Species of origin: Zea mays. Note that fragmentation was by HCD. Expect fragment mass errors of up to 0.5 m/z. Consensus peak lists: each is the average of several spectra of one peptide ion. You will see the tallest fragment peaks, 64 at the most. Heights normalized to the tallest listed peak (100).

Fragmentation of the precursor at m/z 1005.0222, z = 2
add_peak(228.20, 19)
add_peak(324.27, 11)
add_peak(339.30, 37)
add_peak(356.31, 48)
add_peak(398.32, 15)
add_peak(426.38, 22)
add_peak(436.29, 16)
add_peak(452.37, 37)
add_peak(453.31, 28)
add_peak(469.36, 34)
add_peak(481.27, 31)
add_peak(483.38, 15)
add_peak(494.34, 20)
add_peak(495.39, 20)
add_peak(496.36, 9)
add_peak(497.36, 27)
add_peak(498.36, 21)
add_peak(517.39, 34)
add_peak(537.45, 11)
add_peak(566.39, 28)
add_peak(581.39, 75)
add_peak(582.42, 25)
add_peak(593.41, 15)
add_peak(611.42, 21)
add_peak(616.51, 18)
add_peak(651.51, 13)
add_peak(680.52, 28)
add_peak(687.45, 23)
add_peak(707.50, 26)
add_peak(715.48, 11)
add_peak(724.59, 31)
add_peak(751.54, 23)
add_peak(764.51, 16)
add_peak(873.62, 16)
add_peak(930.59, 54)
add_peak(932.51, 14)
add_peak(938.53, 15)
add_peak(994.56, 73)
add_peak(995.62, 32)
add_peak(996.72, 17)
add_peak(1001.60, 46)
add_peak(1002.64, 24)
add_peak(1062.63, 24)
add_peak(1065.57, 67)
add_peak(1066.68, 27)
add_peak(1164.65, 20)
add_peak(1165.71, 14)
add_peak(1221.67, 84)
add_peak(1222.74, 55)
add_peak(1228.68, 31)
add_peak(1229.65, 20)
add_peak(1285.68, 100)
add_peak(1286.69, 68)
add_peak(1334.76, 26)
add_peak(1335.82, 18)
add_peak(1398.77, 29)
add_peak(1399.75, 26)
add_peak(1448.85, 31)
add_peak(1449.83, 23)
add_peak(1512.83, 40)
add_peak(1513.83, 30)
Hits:
1. AGLAALNLGYAGGEAVSTM[Oxidation]VK (prob. 0.99)
Modified residues: oxidation on M19
Molecular formula: C87H145N23O29S
Monoisotopic mass: 2008.0299 Da
Interpreted peaks:
494.34  y(4)
581.39  y(5)
680.52  y(6)
751.54  y(7)
994.56  y(10)
1065.57  y(11)
1228.68  y(12)
1285.68  y(13)
1398.77  y(14)
1512.83  y(15)
497.36  b(6)
611.42  b(7)
724.59  b(8)
228.20  y(2)-H2O
593.41  b(7)-H2O
707.50  b(8)-NH3
764.51  b(9)-NH3
356.31  a(5)
469.36  a(6)
582.42  y(5) isotope
995.62  y(10) isotope
1066.68  y(11) isotope
1229.65  y(12) isotope
1286.69  y(13) isotope
1399.75  y(14) isotope
1513.83  y(15) isotope